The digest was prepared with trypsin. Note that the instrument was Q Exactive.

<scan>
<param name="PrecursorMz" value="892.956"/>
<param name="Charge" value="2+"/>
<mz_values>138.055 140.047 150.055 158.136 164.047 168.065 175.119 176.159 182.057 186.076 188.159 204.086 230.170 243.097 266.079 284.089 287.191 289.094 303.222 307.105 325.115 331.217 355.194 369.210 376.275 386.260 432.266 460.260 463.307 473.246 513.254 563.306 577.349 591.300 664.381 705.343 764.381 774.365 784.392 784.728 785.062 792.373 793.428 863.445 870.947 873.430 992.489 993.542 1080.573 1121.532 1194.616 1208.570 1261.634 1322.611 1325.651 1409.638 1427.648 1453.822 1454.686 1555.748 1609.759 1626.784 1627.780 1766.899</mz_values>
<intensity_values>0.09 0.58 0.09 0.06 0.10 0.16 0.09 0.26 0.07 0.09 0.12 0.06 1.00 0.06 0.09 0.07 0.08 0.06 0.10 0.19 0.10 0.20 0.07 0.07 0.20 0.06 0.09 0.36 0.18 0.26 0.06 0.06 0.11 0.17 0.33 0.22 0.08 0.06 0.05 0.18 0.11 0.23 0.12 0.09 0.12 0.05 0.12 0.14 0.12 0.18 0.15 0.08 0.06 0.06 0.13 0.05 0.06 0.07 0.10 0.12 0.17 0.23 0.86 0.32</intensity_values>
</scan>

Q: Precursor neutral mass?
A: 1783.897 Da, the result of (m/z minus 1.00728) times 2.

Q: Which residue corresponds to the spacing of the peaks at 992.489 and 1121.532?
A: Observed 129.043, residue mass 129.043, matched to glutamate (E).

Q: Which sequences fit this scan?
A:
- [+229.1629]-TEMNSVTESNSK[+229.1629], probability 0.99

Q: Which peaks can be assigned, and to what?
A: 230.170: intact tag; 303.222: a1; 331.217: b1; 376.275: y1; 432.266: a2; 460.260: b2; 463.307: y2; 563.306: a3; 577.349: y3; 591.300: b3; 664.381: y4; 705.343: b4; 764.381: a5; 774.365: b5-H2O; 792.373: b5; 793.428: y5; 873.430: b6-H2O; 992.489: b7; 993.542: y7; 1080.573: y8; 1121.532: b8; 1194.616: y9; 1208.570: b9; 1322.611: b10; 1325.651: y10; 1409.638: b11; 1454.686: y11

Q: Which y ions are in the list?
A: y1, y2, y3, y4, y5, y7, y8, y9, y10 and y11.

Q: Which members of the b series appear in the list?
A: b1, b2, b3, b4, b5, b7, b8, b9, b10 and b11.

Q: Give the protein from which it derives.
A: protein-serine/threonine phosphatase (NEMVEDRAFT_v1g137089, A7SXS4), residues 10 to 21.

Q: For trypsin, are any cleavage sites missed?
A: Missed sites: 0.